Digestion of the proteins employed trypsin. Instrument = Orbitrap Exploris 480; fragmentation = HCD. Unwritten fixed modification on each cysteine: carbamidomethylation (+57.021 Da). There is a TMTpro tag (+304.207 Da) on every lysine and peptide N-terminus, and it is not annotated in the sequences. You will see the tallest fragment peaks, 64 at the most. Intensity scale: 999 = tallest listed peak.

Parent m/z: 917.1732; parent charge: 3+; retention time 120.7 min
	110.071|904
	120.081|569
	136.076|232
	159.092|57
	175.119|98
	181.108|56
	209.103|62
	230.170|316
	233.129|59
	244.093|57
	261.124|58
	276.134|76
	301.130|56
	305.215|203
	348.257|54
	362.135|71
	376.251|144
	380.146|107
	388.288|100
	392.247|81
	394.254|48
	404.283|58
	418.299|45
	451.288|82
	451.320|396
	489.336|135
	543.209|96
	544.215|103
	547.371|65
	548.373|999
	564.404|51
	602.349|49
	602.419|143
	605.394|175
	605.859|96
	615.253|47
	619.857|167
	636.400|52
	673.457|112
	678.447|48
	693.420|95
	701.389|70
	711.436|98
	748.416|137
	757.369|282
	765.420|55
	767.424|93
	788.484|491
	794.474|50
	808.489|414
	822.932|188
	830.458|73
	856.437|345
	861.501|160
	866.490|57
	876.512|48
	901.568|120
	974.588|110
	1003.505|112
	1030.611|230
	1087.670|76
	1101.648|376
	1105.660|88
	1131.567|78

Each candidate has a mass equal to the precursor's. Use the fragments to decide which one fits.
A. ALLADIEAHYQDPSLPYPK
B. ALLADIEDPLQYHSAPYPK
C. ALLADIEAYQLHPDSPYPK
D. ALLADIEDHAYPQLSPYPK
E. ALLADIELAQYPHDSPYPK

The answer is A, ALLADIEAHYQDPSLPYPK.

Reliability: 0.99
Ion assignments: 451.320 -> y1, 548.373 -> y2, 711.436 -> y3, 808.489 -> y4, 1105.660 -> y7, 376.251 -> b1, 489.336 -> b2, 602.419 -> b3, 673.457 -> b4, 788.484 -> b5, 901.568 -> b6, 1030.611 -> b7, 1101.648 -> b8, 619.857 -> b9++, 701.389 -> b10++, 765.420 -> b11++, 822.932 -> b12++, 348.257 -> a1, 181.108 -> int. AH-CO, 209.103 -> int. AH, 233.129 -> int. PY-CO, 244.093 -> int. QD, 261.124 -> int. PY, 301.130 -> int. HY, 544.215 -> int. HYQD, 110.071 -> H immonium, 136.076 -> Y immonium, 305.215 -> intact tag